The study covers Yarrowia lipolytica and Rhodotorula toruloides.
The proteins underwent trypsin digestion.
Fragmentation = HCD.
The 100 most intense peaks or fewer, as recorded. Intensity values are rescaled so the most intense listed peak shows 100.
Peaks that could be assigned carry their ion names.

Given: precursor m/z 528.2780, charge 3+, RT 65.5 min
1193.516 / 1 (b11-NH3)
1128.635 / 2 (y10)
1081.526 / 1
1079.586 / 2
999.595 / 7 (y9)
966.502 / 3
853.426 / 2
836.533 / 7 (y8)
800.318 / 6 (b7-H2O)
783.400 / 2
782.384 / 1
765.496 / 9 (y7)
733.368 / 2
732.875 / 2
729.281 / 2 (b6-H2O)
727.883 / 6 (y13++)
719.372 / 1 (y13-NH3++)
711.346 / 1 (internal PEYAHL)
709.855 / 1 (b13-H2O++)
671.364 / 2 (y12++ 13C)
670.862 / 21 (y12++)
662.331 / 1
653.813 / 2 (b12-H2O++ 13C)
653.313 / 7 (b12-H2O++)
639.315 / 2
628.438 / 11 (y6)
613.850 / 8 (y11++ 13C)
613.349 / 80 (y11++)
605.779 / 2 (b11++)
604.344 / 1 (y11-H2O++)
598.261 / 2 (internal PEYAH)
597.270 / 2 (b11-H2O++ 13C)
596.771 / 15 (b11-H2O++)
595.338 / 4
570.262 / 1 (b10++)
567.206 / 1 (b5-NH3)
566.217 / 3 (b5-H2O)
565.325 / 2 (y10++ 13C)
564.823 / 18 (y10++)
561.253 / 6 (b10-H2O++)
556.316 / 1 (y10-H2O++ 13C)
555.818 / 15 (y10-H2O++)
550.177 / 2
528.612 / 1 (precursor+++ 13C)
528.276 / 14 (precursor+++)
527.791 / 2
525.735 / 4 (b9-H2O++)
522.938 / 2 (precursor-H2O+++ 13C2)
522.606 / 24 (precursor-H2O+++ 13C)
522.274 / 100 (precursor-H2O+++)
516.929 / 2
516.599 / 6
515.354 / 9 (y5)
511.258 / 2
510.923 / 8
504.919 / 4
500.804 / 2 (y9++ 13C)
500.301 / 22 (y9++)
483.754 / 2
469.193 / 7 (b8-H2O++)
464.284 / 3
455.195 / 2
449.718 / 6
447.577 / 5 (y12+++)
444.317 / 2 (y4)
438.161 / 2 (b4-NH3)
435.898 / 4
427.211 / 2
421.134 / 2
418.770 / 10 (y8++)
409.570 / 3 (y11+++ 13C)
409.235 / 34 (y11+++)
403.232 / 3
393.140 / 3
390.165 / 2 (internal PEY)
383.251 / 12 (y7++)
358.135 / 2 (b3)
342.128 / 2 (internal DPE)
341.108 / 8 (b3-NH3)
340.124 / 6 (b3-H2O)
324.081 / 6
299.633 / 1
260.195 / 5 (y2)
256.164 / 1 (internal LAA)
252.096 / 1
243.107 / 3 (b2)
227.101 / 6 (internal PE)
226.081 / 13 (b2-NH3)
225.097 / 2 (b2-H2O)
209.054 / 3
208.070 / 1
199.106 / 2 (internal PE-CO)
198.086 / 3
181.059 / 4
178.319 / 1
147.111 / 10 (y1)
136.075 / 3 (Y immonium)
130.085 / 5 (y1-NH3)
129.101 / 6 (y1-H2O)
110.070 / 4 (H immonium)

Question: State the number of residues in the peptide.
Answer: It has 14 residues.

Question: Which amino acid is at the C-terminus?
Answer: The residue is lysine (K).

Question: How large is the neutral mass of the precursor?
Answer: 1581.812 Da, calculated as (m/z − 1.00728) × 3.

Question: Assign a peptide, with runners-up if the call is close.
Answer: QNDPEYAHLAALLK (confidence 0.99)